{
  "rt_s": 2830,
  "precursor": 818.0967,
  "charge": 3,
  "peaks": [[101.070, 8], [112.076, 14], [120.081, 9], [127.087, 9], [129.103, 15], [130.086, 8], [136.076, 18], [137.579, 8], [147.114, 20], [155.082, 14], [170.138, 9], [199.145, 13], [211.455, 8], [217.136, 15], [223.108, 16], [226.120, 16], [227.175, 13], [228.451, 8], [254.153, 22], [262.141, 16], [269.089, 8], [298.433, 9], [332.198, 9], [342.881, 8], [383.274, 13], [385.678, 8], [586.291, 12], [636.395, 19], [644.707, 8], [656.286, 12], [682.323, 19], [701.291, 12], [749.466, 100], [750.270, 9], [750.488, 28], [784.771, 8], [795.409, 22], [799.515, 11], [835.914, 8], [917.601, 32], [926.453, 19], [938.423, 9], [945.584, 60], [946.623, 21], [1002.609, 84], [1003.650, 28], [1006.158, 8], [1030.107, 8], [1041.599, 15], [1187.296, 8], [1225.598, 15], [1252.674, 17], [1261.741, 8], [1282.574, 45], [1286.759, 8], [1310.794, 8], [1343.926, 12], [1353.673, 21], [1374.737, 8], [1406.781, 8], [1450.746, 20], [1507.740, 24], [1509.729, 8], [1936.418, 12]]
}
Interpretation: (+42.01)-PGGRLILPVGPAGGNQMLEQYDK (prob. 90%)
PTMs: acetylation on the N-terminus
Elemental formula: C108H174N30O33S
Calculated monoisotopic mass: 2451.2580 Da
Bonds covered: 7 of 22
Protein: Protein-L-isoaspartate(D-aspartate) O-methyltransferase (PCMT1, P22061)
Protein positions: 175-197
Precursor neutral mass: 2451.268 Da
Order taken from the database: P1-I6, P8-V9, P11-A12, G13-Y21
Annotation:
147.114	y1
262.141	y2
1282.574	y11
636.395	b6
749.466	b7
945.584	b9
1002.609	b10
129.103	y1-H2O
130.086	y1-NH3
112.076	a1
226.120	a3
383.274	int(RLI)
101.070	imm Q
136.076	imm Y

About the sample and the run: Species sampled: Homo sapiens. Enzymatic digestion was performed using trypsin. MS/MS fragmentation: HCD.